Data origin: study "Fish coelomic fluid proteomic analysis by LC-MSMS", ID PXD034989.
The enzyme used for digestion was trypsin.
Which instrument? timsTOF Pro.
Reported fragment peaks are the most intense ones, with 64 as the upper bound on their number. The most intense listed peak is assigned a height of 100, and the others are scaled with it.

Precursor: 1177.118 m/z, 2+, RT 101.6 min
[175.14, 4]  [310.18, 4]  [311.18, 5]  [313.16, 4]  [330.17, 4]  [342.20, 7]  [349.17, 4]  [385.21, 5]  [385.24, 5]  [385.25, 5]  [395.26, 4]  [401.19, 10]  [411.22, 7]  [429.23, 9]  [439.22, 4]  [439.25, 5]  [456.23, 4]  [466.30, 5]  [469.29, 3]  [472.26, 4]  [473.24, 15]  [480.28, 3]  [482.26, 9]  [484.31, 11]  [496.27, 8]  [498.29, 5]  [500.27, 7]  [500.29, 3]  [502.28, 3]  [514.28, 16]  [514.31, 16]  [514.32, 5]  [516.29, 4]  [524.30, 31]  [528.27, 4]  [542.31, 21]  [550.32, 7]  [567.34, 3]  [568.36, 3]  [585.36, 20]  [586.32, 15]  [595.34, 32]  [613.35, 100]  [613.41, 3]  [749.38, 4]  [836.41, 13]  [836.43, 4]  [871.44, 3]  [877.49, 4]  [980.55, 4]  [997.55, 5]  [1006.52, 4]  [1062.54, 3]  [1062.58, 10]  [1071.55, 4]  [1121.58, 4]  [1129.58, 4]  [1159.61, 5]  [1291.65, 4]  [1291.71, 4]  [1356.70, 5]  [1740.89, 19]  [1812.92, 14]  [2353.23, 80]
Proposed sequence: LVESLAPSTVMYLLSYIYYK
Est. probability: 0.99
Alternatives: -
Modifications: none; Calculated mass: 2352.2327 Da; Bond coverage: 11 of 19; Measured neutral mass: 2352.221 Da; Order not shown by the fragments: L1-E3, P7-V10, M11-Y12, Y19-K20
Peak annotations: y2 +YK at 310.18 | y3 +Y at 473.24 | y4 +I at 586.32 | y5 +Y at 749.38 | y6 +S at 836.41 | y8 +LL at 1062.58 | y10 +MY at 1356.70 | y14 at 1740.89 | y17 2+ +SLA at 1006.52 | b3 +LVE at 342.20 | b4 +S at 429.23 | b5 +L at 542.31 | b6 +A at 613.35 | b10 at 997.55 | b12 +MY at 1291.65 | y18-NH3 2+ at 1062.54 | b4-H2O at 411.22 | b5-H2O at 524.30 | b6-H2O at 595.34 | a5 at 514.32 | a6 at 585.36 | p at 2353.23 | internal ESL at 330.17